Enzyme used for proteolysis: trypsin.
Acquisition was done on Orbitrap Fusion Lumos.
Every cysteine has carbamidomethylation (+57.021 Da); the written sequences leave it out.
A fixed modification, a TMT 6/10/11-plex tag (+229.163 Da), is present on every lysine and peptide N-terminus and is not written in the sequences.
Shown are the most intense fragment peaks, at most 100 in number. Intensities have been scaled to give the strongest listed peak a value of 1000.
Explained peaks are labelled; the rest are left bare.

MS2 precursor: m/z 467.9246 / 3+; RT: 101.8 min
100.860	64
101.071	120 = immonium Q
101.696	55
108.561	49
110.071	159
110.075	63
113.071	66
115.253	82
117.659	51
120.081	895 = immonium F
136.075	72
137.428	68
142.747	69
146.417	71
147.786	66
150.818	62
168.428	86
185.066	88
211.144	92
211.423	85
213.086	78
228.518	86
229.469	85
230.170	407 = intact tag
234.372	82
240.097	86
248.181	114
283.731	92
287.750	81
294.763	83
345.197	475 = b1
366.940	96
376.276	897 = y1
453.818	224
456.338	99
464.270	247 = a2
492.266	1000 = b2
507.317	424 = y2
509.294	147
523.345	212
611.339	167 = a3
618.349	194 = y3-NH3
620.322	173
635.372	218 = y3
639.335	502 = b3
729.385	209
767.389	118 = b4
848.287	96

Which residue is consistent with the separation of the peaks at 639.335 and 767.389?
Delta = 128.054; match: glutamine (Q) (residue mass 128.059).

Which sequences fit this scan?
DFFQQMK (prob. 0.99)